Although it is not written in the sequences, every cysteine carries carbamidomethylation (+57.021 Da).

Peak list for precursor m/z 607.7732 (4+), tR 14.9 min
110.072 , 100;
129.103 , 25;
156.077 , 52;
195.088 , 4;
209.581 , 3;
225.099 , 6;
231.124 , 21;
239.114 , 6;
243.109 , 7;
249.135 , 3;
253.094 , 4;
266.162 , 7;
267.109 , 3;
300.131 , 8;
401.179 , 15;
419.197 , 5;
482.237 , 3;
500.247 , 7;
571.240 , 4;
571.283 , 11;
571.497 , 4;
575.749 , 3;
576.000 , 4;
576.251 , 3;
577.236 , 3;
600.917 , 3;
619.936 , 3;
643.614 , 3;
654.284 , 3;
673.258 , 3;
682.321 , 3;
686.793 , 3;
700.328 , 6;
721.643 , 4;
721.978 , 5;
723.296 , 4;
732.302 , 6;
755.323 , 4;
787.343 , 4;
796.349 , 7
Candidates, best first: {"KHTDKDGHHDASFDHEAVTGSH": "99%"}
Chemical formula: C101H146N34O37
Theoretical neutral mass: 2427.0588 Da
Share of listed intensity explained: 79%
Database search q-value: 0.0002
Source protein: Reticulocalbin-3 (BOX15_Mlig024316g1, A0A267GP25)
Residues: 38-59
Species: Macrostomum lignano
Measured neutral mass: 2427.064 Da
Order not fixed by the main ion series: T3-D4, K5-H8, D10-D14
Ions assigned: {"imm. H": 110.072, "y1": 156.077, "int. GH": 195.088, "y2-H2O": 225.099, "int. HT": 239.114, "y2": 243.109, "b2-NH3": 249.135, "int. HD": 253.094, "b2": 266.162, "int. HE": 267.109, "y3": 300.131, "y4": 401.179, "y8²⁺": 419.197, "b4": 482.237, "y5": 500.247, "y6": 571.283, "y21⁴⁺": 575.749, "y21⁴⁺+i": 576.000, "y21⁴⁺+2i": 576.251, "b16³⁺": 619.936, "b17³⁺": 643.614, "y7-H2O": 682.321, "y13²⁺": 686.793, "y7": 700.328, "y20³⁺": 721.643, "y20³⁺+i": 721.978, "y14²⁺": 755.323, "b14-H2O²⁺": 787.343, "b14²⁺": 796.349}

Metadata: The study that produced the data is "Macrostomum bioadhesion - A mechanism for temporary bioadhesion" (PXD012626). The material is from Macrostomum lignano. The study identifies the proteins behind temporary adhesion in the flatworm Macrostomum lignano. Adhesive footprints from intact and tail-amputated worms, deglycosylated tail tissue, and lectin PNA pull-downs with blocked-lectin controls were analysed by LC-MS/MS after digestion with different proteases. Sample conditions: strain: DV1; material: tail tissue; extract: deglycosylated. Proteolysis was carried out with Lys-N. Run on Q Exactive, fragmented with HCD.